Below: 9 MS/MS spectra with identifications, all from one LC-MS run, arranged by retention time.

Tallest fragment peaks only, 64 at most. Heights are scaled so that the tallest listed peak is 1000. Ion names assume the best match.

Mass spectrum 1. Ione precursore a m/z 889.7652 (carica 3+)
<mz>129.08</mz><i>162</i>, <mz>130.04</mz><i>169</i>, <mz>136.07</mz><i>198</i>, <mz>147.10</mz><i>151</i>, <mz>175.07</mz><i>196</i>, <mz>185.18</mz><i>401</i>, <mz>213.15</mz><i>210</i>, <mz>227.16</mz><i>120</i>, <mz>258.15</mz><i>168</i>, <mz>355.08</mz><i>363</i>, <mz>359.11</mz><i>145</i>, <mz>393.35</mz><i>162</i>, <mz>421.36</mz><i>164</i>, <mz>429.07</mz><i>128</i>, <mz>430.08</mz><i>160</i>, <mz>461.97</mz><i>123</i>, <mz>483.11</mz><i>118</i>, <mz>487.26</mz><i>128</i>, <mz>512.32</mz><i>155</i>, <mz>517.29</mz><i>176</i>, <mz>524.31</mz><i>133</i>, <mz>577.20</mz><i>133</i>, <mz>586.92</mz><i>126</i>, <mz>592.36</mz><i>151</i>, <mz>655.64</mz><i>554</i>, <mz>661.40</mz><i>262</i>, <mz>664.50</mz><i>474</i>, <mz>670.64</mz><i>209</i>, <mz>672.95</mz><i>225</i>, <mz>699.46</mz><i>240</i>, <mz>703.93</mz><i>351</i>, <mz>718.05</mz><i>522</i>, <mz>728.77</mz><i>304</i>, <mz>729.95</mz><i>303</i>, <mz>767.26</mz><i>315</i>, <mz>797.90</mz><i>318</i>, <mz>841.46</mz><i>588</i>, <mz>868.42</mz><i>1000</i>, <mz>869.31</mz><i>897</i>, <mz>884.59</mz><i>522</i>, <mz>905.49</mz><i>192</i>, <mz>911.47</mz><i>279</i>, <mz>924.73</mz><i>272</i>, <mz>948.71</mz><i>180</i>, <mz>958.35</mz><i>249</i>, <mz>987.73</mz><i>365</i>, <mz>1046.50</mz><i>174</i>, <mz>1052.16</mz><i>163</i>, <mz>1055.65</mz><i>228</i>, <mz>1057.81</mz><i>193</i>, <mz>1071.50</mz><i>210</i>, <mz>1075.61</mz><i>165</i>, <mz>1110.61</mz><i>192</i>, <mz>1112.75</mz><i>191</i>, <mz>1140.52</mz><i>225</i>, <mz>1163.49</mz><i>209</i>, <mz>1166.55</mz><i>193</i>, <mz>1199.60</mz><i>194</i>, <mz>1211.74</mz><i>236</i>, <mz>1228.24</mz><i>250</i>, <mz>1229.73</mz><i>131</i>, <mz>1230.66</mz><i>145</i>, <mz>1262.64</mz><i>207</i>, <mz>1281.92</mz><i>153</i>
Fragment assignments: y1 147.10 | a2 185.18 | b2 213.15 | y4 517.29 | b11-H2O^2 655.64 | y5 664.50 | b17^3 718.05 | b12^2 728.77 | b20^3 841.46 | y7 924.73 | b9 1071.50 | y8 1110.61 | b18^2 1140.52 | b10 1199.60 | y9 1211.74 | y19^2 1228.24
Proposed sequence: VIETNRENDKQETWM[Oxidation]LM[Oxidation]ELQK (confidence 0.99)
Mass error: +2.2 ppm
Share of listed intensity explained: 31%
Order taken from the database: V1-I2, E3-D9, Q11-E12, M15-L16, L19-Q20

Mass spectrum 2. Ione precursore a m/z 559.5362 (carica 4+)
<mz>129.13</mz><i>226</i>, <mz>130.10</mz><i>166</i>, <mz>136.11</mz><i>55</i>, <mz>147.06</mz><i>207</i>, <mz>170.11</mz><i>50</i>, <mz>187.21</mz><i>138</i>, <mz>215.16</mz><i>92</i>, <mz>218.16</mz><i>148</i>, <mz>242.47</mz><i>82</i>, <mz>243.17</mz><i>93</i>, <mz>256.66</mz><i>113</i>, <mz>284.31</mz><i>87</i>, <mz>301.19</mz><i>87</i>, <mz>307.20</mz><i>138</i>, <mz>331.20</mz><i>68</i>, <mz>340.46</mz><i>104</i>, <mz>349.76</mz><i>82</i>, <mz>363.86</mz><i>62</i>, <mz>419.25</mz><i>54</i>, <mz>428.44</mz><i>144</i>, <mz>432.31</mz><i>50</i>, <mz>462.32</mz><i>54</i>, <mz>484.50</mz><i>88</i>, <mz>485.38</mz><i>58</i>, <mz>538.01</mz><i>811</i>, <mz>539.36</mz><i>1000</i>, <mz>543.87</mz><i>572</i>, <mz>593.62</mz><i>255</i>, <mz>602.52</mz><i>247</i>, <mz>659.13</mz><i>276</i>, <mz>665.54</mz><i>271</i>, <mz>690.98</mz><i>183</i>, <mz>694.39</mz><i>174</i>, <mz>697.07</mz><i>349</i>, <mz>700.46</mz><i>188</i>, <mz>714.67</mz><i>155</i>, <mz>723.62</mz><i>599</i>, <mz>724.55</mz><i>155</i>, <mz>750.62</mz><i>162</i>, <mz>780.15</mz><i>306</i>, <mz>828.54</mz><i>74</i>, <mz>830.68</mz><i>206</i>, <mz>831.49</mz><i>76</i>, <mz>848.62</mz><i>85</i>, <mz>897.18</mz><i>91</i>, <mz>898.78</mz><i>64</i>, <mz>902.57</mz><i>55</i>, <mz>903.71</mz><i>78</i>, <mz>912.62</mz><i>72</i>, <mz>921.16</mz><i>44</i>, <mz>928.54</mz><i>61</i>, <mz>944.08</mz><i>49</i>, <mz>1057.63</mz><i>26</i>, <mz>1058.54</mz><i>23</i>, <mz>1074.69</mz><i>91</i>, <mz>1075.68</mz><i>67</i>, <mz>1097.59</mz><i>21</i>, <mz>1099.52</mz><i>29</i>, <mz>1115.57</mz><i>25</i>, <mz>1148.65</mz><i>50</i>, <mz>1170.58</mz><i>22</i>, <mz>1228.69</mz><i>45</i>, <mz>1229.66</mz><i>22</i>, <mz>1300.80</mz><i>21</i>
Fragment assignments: y1-H2O 129.13 | Y immonium 136.11 | y1 147.06 | y2 218.16 | y3 331.20 | y4 432.31 | y9^2 538.01 | y10^2 602.52 | y11^2 or b6-H2O 659.13 | y18^3 or b18^3 697.07 | y12^2 723.62 | y13^2 780.15 | y14^2 830.68 | b15^2 902.57 | b16-H2O^2 944.08 | y9-NH3 1057.63 | y9 1074.69 | y9 isotope 1075.68
Proposed sequence: M[Oxidation]GAYHTIELEPNRQFTLAK (confidence 0.99)
Mass error: +0.1 ppm
Share of listed intensity explained: 40%
Order taken from the database: M1-H5, E8-L9, P11-F15

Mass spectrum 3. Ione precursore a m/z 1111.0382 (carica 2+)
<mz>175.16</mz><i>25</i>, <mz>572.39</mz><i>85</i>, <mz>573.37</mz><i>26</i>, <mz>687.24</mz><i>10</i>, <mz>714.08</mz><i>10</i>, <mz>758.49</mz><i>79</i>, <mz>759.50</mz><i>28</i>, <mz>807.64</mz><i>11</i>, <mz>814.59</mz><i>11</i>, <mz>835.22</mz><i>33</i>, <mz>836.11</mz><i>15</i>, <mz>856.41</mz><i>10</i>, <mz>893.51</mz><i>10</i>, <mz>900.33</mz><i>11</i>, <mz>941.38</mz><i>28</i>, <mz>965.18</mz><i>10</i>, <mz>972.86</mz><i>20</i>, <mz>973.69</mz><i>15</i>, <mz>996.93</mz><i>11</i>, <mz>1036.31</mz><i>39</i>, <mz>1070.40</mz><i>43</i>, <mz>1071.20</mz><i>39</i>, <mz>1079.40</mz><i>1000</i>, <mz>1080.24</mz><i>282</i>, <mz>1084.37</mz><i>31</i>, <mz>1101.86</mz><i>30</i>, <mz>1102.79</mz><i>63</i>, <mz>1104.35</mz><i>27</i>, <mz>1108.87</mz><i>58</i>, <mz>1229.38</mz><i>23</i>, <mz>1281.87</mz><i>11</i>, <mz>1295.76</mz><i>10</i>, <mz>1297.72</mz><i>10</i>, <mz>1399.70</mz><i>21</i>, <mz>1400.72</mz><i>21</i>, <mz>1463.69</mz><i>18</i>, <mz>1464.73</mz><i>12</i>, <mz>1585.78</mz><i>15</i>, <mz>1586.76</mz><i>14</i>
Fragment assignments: y1 175.16 | y5 572.39 | y5 isotope 573.37 | y7 758.49 | y7 isotope 759.50 | y15^2 835.22 | parent-NH3^2 1102.79 | y12-H2O 1295.76 | b12 1463.69 | b12 isotope 1464.73
Proposed sequence: FEM[Oxidation]EQNLRQGVDADINGLR (confidence 0.90)
Mass error: +1.1 ppm
Share of listed intensity explained: 17%
Order taken from the database: F1-E4, Q5-D12, A13-D14, I15-L18

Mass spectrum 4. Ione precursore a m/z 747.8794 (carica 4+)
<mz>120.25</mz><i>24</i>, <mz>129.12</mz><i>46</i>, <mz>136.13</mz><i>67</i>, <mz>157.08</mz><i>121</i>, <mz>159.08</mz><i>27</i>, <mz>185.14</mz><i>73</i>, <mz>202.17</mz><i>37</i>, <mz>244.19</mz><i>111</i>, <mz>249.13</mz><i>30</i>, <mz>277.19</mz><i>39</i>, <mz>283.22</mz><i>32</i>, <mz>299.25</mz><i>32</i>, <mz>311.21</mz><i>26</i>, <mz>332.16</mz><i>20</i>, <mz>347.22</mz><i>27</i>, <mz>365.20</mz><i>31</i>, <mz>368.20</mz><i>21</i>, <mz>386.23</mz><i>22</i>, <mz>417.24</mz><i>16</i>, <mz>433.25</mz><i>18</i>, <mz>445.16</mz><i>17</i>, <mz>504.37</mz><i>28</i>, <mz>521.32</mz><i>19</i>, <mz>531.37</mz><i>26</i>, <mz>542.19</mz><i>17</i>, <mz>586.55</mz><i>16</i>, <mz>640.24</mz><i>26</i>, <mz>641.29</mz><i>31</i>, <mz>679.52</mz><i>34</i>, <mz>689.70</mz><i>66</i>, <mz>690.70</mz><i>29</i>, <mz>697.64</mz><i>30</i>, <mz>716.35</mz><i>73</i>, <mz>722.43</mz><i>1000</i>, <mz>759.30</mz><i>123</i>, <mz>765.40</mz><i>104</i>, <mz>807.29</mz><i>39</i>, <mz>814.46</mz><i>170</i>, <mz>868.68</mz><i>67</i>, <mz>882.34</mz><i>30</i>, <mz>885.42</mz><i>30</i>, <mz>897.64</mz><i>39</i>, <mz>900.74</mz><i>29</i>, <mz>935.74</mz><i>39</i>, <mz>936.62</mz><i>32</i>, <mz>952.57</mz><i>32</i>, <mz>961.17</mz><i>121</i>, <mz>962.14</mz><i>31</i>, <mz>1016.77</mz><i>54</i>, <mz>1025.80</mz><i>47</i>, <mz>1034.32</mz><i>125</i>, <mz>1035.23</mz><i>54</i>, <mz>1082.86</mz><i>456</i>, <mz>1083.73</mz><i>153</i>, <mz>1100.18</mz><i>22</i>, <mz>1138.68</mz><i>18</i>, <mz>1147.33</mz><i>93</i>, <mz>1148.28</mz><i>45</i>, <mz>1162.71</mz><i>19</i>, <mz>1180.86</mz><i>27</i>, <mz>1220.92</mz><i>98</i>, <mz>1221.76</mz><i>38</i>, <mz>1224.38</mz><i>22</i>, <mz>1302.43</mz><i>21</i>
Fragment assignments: F immonium 120.25 | y1-H2O 129.12 | Y immonium 136.13 | a2 157.08 | b2 185.14 | y2 244.19 | b3 299.25 | b4-H2O 368.20 | b4 386.23 | y19^3 722.43 | y20^3 765.40 | y21^3 814.46 | y18^2 1034.32 | y19^2 1082.86 | y20^2 1147.33 | y21^2 1220.92 | y22^2 1302.43
Proposed sequence: ALNSYFEPPVEESALERRPETISEPK (confidence 0.90)
Mass error: +0.3 ppm
Share of listed intensity explained: 59%
Order taken from the database: A1-L2, P9-E24, P25-K26

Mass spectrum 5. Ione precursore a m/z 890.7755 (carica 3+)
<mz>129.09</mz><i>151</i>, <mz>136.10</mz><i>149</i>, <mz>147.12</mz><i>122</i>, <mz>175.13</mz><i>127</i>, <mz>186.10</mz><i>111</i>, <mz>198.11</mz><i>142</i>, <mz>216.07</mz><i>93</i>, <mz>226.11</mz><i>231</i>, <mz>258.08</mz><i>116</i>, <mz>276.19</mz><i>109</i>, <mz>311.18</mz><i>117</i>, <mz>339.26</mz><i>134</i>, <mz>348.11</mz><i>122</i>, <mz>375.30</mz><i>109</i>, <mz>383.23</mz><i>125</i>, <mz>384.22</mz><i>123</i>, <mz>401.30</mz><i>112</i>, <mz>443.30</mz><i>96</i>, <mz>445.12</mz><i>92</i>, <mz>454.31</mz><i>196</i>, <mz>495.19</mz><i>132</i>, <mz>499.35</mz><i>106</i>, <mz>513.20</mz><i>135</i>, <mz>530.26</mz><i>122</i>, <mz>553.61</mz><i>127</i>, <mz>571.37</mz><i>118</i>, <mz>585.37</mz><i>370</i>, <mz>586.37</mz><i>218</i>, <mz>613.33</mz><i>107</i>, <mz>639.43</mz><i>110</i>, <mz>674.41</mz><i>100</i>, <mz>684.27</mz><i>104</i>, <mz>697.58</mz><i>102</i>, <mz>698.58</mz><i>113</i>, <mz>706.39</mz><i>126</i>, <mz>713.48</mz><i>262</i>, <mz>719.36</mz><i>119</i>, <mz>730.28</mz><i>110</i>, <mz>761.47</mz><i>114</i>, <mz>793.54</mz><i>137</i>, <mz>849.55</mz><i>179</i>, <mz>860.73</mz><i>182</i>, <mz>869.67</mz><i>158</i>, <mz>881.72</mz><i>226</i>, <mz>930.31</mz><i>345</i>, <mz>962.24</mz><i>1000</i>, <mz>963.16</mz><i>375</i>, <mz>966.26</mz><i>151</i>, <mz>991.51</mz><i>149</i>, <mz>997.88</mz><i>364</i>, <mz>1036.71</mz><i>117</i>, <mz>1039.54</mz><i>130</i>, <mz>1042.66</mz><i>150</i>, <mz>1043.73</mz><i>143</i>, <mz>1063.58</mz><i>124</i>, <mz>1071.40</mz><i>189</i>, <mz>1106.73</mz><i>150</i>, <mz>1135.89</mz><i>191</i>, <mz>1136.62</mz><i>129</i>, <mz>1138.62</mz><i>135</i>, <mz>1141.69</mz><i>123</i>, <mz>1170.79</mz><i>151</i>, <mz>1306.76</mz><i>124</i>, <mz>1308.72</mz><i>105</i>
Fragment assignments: y1-H2O 129.09 | Y immonium 136.10 | y1 147.12 | b3-H2O 198.11 | b3 216.07 | y2 276.19 | y3 375.30 | b5-H2O 383.23 | b5 401.30 | b6-NH3 513.20 | b6 530.26 | y5 585.37 | y6 713.48 | b8-H2O 730.28 | y14^2 849.55 | y7 860.73 | y16^2 962.24 | y17^2 997.88 | y18^2 1071.40 | y9 1106.73 | y19^2 1135.89 | y11 1306.76
Proposed sequence: GGTNAEM[Oxidation]APQIDYTVM[Oxidation]VFKPIVEK (confidence 0.99)
Mass error: -1.3 ppm
Share of listed intensity explained: 43%
Order taken from the database: G1-T3, N4-A5, P9-Q10, I11-Y13, T14-V15, M16-V17, P20-I21

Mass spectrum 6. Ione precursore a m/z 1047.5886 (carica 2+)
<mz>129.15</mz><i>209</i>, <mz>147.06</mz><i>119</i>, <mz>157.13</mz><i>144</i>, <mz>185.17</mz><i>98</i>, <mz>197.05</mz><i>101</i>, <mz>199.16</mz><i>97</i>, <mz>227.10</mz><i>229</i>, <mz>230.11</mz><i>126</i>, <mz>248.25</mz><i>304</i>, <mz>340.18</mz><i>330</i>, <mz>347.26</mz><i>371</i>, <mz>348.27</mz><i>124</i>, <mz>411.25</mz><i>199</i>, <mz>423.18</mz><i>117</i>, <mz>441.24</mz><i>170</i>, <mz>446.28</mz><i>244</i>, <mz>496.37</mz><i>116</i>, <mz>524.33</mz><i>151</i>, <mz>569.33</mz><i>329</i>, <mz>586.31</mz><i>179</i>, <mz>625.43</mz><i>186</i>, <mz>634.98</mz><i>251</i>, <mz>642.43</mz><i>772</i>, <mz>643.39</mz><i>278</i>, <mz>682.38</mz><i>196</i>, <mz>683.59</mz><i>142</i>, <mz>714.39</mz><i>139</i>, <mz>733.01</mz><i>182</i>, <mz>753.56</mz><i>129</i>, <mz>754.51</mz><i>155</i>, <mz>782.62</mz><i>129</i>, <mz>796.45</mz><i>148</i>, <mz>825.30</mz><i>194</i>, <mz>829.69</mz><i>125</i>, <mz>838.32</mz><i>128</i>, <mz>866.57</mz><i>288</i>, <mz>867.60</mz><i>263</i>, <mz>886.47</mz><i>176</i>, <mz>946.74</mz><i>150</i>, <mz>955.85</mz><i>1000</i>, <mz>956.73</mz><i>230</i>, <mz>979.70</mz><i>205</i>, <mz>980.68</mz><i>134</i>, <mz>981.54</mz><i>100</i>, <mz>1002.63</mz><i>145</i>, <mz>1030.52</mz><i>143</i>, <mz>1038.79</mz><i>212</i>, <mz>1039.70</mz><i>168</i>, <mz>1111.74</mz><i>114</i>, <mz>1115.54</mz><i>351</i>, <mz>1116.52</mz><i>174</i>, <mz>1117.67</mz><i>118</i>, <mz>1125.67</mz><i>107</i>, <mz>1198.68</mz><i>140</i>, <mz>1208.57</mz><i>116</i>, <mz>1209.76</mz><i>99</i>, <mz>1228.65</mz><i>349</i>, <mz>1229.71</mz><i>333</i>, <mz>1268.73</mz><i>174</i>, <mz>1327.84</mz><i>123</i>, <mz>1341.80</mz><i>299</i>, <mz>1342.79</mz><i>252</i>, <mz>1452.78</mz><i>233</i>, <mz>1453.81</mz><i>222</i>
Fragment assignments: y1-H2O 129.15 | y1 147.06 | a2 157.13 | b2 185.17 | y2 248.25 | y3 347.26 | b4 411.25 | y4 446.28 | a5 496.37 | b5 524.33 | b6 625.43 | y6 642.43 | y6 isotope 643.39 | b7 753.56 | b8 866.57 | y8 886.47 | y17^2 955.85 | b9 979.70 | b9 isotope 980.68 | parent-H2O^2 1038.79 | y10 1115.54 | y10 isotope 1116.52 | b11 1208.57 | b11 isotope 1209.76 | y11 1228.65 | y11 isotope 1229.71 | y12 1341.80 | y12 isotope 1342.79 | b13 1452.78 | b13 isotope 1453.81
Proposed sequence: ALPELTKLLNDEDPVVVTK (confidence 0.99)
Mass error: +0.3 ppm
Share of listed intensity explained: 58%
Order taken from the database: A1-L2, P3-E4, N10-D11, E12-D13, P14-V15

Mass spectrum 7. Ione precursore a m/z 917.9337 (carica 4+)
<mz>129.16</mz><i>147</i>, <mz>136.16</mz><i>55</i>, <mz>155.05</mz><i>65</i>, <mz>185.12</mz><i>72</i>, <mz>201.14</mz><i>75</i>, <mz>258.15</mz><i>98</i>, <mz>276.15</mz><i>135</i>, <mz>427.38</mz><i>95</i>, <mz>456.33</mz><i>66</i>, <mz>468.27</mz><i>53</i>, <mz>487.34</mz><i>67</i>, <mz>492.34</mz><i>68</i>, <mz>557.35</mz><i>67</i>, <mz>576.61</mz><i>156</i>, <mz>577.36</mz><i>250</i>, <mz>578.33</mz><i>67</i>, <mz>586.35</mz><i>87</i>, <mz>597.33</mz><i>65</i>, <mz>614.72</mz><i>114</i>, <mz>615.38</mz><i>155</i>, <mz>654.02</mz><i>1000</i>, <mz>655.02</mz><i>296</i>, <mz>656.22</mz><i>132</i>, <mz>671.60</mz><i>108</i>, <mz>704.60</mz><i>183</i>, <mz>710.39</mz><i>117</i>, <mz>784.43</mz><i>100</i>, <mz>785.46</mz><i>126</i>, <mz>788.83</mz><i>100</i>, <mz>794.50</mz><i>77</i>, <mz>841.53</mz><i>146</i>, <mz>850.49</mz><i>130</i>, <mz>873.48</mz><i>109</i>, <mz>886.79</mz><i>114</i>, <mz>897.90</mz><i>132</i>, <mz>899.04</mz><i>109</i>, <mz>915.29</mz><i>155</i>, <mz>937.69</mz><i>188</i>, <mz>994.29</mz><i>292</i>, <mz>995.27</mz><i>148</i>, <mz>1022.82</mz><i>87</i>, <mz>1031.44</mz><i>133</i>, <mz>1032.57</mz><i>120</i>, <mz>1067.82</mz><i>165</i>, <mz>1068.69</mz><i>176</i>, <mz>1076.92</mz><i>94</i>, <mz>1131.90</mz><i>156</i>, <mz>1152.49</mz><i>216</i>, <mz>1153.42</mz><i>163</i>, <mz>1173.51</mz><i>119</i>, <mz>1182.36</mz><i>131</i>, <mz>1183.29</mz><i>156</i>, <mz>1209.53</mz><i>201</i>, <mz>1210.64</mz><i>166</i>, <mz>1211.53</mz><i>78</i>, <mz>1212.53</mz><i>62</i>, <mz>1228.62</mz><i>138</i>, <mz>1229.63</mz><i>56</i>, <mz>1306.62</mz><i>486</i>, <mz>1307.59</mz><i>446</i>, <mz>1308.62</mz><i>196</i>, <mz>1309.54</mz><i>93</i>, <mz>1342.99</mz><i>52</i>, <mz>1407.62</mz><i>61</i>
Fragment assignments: y1-H2O 129.16 | y2-H2O 258.15 | y2 276.15 | b4 456.33 | y4 492.34 | b11^2 614.72 | y12^2 654.02 | b12^2 671.60 | y13^2 704.60 | y6 710.39 | b7 784.43 | b17^2 937.69 | b18^2 994.29 | b19^2 1067.82 | b20^2 or b31^3 1131.90 | y10 1152.49 | y10 isotope 1153.42 | b21^2 1182.36 | y11 1209.53 | b11 1228.62 | b11 isotope 1229.63 | y12 1306.62 | y12 isotope 1307.59 | y13 1407.62
Proposed sequence: TPKEEAQSLEDLAGFKELFQTPGPSEESMTDEK (confidence 0.99)
Mass error: -0.8 ppm
Share of listed intensity explained: 51%
Order taken from the database: T1-E4, E5-Q7, S8-D11, A13-E17, P24-E27, S28-M29, T30-D31, E32-K33

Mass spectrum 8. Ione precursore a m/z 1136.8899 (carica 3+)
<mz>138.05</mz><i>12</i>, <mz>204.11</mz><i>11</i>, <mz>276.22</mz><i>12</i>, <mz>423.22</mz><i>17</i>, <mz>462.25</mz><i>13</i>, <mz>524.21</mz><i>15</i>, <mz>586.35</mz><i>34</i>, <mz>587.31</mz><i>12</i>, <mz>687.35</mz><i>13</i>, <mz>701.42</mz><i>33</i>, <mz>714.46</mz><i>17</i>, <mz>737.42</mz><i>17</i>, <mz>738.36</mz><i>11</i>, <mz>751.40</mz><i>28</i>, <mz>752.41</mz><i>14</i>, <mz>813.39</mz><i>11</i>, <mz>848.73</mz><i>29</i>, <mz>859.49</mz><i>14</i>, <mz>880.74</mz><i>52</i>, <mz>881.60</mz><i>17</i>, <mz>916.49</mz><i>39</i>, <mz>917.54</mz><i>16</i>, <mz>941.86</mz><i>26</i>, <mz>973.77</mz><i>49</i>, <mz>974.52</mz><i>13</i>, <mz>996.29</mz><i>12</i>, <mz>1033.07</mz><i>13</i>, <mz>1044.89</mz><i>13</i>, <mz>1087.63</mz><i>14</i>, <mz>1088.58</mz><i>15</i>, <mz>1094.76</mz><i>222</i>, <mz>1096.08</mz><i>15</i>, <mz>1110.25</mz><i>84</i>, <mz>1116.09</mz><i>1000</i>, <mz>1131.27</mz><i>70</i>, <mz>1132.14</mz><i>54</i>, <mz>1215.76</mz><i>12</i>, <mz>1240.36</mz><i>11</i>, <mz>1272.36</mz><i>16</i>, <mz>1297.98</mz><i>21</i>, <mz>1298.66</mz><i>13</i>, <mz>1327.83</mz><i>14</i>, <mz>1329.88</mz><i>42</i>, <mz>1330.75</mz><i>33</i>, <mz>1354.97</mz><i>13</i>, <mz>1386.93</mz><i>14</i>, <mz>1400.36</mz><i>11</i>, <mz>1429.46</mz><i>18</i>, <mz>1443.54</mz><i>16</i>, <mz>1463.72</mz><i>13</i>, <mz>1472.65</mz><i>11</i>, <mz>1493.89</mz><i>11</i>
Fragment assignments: y6 751.40 | y6 isotope 752.41 | b22^3 848.73 | y15^2 880.74 | y17^2 973.77 | parent-H2O^3 1131.27 | b23^2 1329.88
Proposed sequence: FEM[Oxidation]EQNLRQGVDADINGLRQVLDNLTM[Oxidation]EK (confidence 0.90)
Mass error: +0.9 ppm
Share of listed intensity explained: 12%
Order taken from the database: F1-D12, A13-D14, I15-L22, N24-K29

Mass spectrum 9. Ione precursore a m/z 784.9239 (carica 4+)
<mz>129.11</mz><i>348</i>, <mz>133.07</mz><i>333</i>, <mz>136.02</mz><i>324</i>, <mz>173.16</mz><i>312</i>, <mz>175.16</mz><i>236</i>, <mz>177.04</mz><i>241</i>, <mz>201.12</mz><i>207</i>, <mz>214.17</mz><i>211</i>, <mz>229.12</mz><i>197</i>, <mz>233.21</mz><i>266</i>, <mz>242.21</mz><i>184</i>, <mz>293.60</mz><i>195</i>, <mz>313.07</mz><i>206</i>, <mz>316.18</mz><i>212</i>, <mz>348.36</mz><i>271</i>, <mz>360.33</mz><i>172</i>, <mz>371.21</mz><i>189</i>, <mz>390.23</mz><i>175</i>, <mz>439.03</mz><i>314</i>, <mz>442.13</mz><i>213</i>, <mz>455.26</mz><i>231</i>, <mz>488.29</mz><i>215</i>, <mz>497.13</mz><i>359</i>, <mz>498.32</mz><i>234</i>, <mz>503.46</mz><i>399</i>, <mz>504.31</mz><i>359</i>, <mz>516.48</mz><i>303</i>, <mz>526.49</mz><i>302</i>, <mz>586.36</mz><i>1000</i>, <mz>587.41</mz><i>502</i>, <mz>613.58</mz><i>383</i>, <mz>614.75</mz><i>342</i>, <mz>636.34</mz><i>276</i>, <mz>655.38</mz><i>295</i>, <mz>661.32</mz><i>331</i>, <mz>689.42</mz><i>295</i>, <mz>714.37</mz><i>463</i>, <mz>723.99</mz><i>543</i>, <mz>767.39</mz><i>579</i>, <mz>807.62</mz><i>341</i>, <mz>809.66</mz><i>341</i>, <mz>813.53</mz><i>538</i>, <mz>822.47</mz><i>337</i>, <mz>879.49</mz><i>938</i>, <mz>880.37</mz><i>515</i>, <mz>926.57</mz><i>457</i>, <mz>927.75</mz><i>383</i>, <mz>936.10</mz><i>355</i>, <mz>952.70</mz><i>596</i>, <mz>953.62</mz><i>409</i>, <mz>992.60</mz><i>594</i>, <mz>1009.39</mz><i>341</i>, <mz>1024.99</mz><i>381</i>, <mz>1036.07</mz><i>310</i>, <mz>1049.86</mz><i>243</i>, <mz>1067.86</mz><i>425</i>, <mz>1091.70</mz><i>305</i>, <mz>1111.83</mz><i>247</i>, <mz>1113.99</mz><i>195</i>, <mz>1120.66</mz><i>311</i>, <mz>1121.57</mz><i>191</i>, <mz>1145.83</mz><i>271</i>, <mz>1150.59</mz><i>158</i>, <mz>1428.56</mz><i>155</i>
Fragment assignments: Y immonium 136.02 | y1 175.16 | a2 214.17 | y2-NH3 229.12 | b2 242.21 | b3-H2O 371.21 | y4 503.46 | y7 822.47 | y8 879.49 | y8 isotope 880.37 | b16^2 952.70 | y9 992.60 | b17^2 1009.39 | y10 1120.66 | y10 isotope 1121.57 | b9 1150.59
Proposed sequence: QLFKELYIDPSKVDNLLQLGFTAQEAR (confidence 0.90)
Mass error: +1.9 ppm
Share of listed intensity explained: 27%
Order taken from the database: Q1-L2, F3-D9, P10-L16, F21-A23, Q24-A26

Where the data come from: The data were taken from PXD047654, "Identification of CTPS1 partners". This sample is of Homo sapiens origin. Peptides were generated by digestion with trypsin. These are HCD spectra acquired on Orbitrap Fusion. Fragments were measured at unit resolution, so match them within 0.5 m/z.